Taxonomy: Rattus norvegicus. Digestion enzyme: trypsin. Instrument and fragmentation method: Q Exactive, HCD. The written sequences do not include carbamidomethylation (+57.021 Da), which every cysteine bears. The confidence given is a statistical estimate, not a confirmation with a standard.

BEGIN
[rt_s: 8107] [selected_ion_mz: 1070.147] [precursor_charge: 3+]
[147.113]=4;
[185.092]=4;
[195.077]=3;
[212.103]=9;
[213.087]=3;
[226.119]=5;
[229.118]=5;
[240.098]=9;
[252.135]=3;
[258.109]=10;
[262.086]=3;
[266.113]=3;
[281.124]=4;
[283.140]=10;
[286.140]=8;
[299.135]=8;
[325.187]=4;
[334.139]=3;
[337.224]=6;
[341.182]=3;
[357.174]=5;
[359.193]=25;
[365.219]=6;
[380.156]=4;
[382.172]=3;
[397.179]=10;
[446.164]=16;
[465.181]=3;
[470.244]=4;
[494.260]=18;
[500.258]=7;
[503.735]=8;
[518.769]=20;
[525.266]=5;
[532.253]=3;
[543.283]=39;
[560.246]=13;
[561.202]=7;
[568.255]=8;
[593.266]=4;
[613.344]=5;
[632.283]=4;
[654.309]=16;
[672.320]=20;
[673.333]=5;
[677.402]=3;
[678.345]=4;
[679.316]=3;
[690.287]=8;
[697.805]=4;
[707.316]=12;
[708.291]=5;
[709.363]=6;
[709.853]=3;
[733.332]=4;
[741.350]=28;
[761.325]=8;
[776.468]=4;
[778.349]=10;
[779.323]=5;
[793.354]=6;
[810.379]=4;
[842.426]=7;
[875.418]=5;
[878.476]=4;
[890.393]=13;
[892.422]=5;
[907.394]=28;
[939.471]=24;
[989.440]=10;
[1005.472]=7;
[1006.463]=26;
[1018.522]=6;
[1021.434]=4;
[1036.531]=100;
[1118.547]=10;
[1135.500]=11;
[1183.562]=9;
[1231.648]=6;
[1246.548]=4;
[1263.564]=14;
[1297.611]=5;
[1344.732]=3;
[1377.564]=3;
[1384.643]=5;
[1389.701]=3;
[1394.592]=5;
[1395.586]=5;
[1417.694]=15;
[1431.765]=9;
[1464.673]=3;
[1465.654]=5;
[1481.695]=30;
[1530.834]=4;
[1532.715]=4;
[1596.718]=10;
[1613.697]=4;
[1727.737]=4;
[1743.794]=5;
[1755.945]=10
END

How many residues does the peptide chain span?
29 residues long.

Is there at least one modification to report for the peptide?
Yes. To be listed: oxidation on M19.

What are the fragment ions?
147.113: y1, 359.193: y3, 672.320: y6, 842.426: y8, 939.471: y9, 470.244: y9^2, 1036.531: y10, 518.769: y10^2, 1183.562: y11, 1297.611: y12, 1384.643: y13, 1481.695: y14, 741.350: y14^2, 1596.718: y15, 1743.794: y16, 212.103: b2, 283.140: b3, 397.179: b4, 560.246: b5, 707.316: b6, 778.349: b7, 907.394: b8, 1006.463: b9, 1135.500: b10, 1263.564: b11, 1465.654: b13, 1727.737: b15, 341.182: y3-18, 525.266: y5-18, 654.309: y6-18, 1018.522: y10-18, 1417.694: y14-64, 1464.673: y14-17, 1532.715: y15-64, 195.077: b2-17, 266.113: b3-17, 380.156: b4-17, 690.287: b6-17, 761.325: b7-17, 989.440: b9-17, 1246.548: b11-17, 532.253: a5, 679.316: a6, 185.092: int(PS), 213.087: int(DP), 229.118: int(EV), 240.098: int(EQ-18), 252.135: int(PPG), 258.109: int(EQ), 262.086: int(NM[+15.9949]), 281.124: int(PSN-18), 299.135: int(PSN), 334.139: int(AFD), 357.174: int(VEQ), 365.219: int(PPGI), 465.181: int(MAFD), 494.260: int(PPGIE)

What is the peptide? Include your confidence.
NPANYFAEVEQMAFDPSNM[+15.9949]PPGIEPSPDK
Assignment confidence: confident
Alternative assignments: n/a